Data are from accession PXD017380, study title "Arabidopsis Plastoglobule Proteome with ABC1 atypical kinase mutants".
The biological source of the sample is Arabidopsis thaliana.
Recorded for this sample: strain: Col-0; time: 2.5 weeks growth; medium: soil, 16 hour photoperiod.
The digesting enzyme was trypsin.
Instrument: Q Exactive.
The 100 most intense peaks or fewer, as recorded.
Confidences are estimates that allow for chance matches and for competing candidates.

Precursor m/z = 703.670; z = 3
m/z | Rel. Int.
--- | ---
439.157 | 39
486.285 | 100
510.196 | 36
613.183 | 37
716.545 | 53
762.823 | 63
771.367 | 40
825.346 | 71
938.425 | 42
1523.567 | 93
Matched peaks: {"439.157": "b4", "486.285": "y4", "510.196": "b5", "762.823": "b14++", "825.346": "b8", "938.425": "b9"}
Peptide candidates:
1) GEDHATDVLSM[Oxidation]SQHVPELK (probable, 90%)
Formula: C88H141N25O33S
Theoretical neutral mass: 2107.9844 Da
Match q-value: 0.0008